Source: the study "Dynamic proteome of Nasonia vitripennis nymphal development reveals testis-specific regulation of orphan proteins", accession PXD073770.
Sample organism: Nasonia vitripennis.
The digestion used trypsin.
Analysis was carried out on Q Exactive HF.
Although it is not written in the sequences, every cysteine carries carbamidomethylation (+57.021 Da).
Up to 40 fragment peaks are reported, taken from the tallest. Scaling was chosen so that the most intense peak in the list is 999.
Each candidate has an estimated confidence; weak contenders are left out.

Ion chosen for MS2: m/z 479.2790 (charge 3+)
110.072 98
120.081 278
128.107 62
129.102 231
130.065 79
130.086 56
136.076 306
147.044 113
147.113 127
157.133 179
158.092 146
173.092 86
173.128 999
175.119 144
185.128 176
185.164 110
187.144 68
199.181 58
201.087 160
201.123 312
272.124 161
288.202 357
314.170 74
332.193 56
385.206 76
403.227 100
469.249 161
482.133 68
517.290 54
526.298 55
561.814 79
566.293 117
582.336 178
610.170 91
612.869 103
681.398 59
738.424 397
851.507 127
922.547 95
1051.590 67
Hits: {"SIIAEALGVIHNAK": "99%"}
PTMs: none
Chemical formula: C64H110N18O19
Monoisotopic mass: 1434.8195 Da
Precursor error: -3.0 ppm
Matched intensity: 65%
Bonds covered: 11 of 13
Taxon: Nasonia vitripennis
Precursor neutral mass: 1434.815 Da
Order not shown by the fragments: S1-I2, N12-A13
Fragment matches: 173.13 is a2, 738.42 is y7, 201.12 is b2, 129.10 is y1-H2O, 157.13 is internal IA-CO, 582.34 is y5, 185.13 is internal IA, 272.12 is internal AEA, 469.25 is y4, 201.09 is internal AE, 147.11 is y1, 851.51 is y8, 110.07 is imm. H, 922.55 is y9, 173.09 is internal AE-CO, 561.81 is y11^2, 385.21 is internal IAEA, 314.17 is internal IAE, 1051.59 is y10, 681.40 is y6, 130.09 is y1-NH3, 332.19 is y3, 526.30 is y10^2, 517.29 is y10-H2O^2